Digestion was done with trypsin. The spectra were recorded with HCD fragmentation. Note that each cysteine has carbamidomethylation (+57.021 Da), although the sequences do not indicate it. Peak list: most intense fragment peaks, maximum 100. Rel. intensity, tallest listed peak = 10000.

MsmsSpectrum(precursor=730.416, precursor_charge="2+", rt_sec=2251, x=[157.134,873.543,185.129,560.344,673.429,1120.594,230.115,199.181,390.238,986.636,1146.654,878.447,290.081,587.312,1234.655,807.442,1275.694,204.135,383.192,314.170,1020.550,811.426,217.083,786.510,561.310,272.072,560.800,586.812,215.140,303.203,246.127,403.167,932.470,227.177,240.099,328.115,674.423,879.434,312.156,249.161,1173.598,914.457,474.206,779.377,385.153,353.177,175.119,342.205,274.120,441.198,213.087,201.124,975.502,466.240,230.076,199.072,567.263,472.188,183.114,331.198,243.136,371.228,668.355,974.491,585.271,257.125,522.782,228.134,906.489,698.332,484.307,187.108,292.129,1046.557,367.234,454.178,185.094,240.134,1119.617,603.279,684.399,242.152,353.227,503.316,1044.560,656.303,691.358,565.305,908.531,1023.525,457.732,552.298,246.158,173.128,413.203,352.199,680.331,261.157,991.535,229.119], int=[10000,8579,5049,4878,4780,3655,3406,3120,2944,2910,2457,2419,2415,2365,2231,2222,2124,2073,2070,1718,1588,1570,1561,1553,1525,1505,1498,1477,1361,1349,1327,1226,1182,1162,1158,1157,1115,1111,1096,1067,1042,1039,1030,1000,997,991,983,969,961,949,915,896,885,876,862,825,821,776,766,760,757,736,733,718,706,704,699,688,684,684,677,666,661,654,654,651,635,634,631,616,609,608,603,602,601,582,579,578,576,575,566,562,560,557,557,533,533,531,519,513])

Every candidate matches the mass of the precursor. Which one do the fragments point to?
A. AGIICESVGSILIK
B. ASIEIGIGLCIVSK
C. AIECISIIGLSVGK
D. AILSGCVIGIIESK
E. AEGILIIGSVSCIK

Best fit: C
Ion types: b and y; matched: 1 for A, 1 for B, 14 for C, 2 for D and 0 for E.

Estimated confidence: 99%
Assignments: 157.134 a2 | 185.129 b2 | 187.108 y2-NH3 | 204.135 y2 | 303.203 y3 | 314.170 b3 | 371.228 SIIG internal | 385.153 IEC-H2O internal | 390.238 y4 | 403.167 IEC internal | 474.206 b4 | 503.316 y5 | 560.344 y6 | 656.303 b6-H2O | 673.429 y7 | 786.510 y8 | 873.543 y9 | 986.636 y10 | 1146.654 y11 | 1275.694 y12
Likely co-fragmented peptide: IIDVNVGYELLGR (2+, m/z 730.91): 175.119 y1 | 227.177 b2 | 342.205 b3 | 807.442 y7 | 1020.550 y9 | 1119.617 y10